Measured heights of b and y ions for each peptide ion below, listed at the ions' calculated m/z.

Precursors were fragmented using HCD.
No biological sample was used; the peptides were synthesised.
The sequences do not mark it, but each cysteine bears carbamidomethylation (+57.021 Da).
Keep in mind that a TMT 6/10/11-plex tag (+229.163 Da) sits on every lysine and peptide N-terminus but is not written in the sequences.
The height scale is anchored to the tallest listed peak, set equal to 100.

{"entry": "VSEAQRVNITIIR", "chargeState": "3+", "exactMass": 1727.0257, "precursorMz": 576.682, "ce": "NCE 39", "Mz": [175.119, 664.380, 545.313, 557.314, 720.922, 592.367, 616.350, 729.462, 828.530, 502.335, 613.856, 700.404, 777.464, 329.239, 450.759, 615.419, 744.409, 416.271, 401.287, 288.203, 656.888, 556.849, 365.235], "rel_int": [100, 77, 56, 42, 42, 40, 34, 33, 29, 27, 26, 25, 25, 19, 17, 12, 12, 10, 9, 7, 5, 4, 3], "label": ["y1", "b10²⁺", "b3", "b8²⁺", "b11²⁺", "y10²⁺", "b4", "y6", "y7", "y4", "b9²⁺", "y12²⁺", "b12²⁺", "b1", "b6²⁺", "y5", "b5", "b2", "y3", "y2", "y11²⁺", "y9²⁺", "y6²⁺"]}

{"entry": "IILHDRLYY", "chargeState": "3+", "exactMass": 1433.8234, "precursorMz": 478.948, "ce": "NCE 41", "Mz": [343.254, 456.338, 569.422, 729.357, 489.308, 866.416, 614.330, 182.081, 411.258, 821.508, 345.145, 433.711, 353.744, 979.500, 545.850, 706.481], "rel_int": [100, 88, 34, 25, 18, 16, 15, 9, 7, 5, 4, 4, 3, 3, 2, 2], "label": ["b1", "b2", "b3", "y5", "b6²⁺", "y6", "y4", "y1", "b5²⁺", "b5", "y2", "y6²⁺", "b4²⁺", "y7", "b7²⁺", "b4"]}

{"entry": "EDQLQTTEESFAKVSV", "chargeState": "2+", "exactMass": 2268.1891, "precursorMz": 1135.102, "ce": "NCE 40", "Mz": [474.240, 602.298, 843.441, 715.382, 359.213, 661.445, 732.482, 944.489, 966.582, 983.512, 1174.579, 1303.621, 1045.536, 879.550, 1224.667, 1390.654, 1537.722, 118.086], "rel_int": [100, 64, 32, 28, 23, 15, 11, 10, 10, 10, 8, 7, 6, 5, 5, 5, 2, 1], "label": ["b2", "b3", "b5", "b4", "b1", "y4", "y5", "b6", "y7", "b13²⁺", "b8", "b9", "b7", "y6", "y9", "b10", "b11", "y1"]}

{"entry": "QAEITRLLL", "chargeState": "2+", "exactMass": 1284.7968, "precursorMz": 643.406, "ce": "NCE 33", "Mz": [521.316, 577.858, 464.774, 245.186, 1041.625, 928.541, 358.229, 558.308, 671.393, 132.102, 615.419, 728.503, 1154.709], "rel_int": [100, 78, 54, 20, 15, 13, 7, 7, 7, 4, 2, 2, 2], "label": ["b7²⁺", "b8²⁺", "b6²⁺", "y2", "b7", "b6", "b1", "b3", "b4", "y1", "y5", "y6", "b8"]}

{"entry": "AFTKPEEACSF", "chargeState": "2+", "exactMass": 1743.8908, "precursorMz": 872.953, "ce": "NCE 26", "Mz": [746.897, 790.413, 631.363, 666.882, 566.842, 839.324, 906.581, 301.207, 448.276, 549.323, 1444.698, 413.149, 1196.582, 1297.630, 1332.756, 253.118, 1261.719, 166.086, 484.186, 502.321, 613.229, 1132.677, 722.853], "rel_int": [100, 75, 69, 48, 42, 32, 31, 29, 16, 11, 11, 9, 7, 7, 5, 4, 4, 2, 2, 2, 2, 2, 1], "label": ["b9²⁺", "b10²⁺", "b7²⁺", "b8²⁺", "b6²⁺", "y7", "b4", "b1", "b2", "b3", "y10", "y3", "y8", "y9", "b8", "y2", "b7", "y1", "y4", "b5²⁺", "y5", "b6", "y10²⁺"]}

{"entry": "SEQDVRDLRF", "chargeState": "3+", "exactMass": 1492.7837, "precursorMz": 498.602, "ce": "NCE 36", "Mz": [689.330, 403.238, 435.271, 530.267, 446.245, 574.303, 550.298, 317.202, 166.086, 472.754, 322.187, 524.780, 586.809, 353.703], "rel_int": [100, 80, 33, 26, 16, 11, 10, 5, 4, 3, 2, 2, 2, 1], "label": ["b4", "y6²⁺", "y3", "b7²⁺", "b2", "b3", "y4", "b1", "y1", "b6²⁺", "y2", "y8²⁺", "b8²⁺", "y5²⁺"]}

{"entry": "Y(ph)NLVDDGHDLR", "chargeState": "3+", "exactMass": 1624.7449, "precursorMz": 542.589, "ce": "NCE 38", "Mz": [587.243, 700.327, 288.203, 827.364, 597.310, 712.337, 270.648, 403.230, 175.119, 299.159, 356.672, 414.186, 473.200, 540.289, 799.395, 914.422, 926.433, 669.782, 1029.449, 1086.471, 463.720], "rel_int": [100, 67, 66, 48, 32, 19, 17, 17, 15, 15, 13, 8, 7, 7, 7, 6, 6, 4, 4, 3, 2], "label": ["b2", "b3", "y2", "y7", "y5", "y6", "y4²⁺", "y3", "y1", "y5²⁺", "y6²⁺", "y7²⁺", "b1", "y4", "b4", "b5", "y8", "b9²⁺", "b6", "b7", "y8²⁺"]}

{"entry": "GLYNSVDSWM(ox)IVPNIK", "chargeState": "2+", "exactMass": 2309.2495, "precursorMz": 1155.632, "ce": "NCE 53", "Mz": [287.192, 400.276, 677.382, 563.339, 376.276, 764.414, 978.509, 489.360, 700.456, 603.403, 863.482, 1065.541], "rel_int": [100, 58, 38, 32, 29, 18, 15, 9, 9, 4, 3, 3], "label": ["b1", "b2", "b4", "b3", "y1", "b5", "b7", "y2", "y4", "y3", "b6", "b8"]}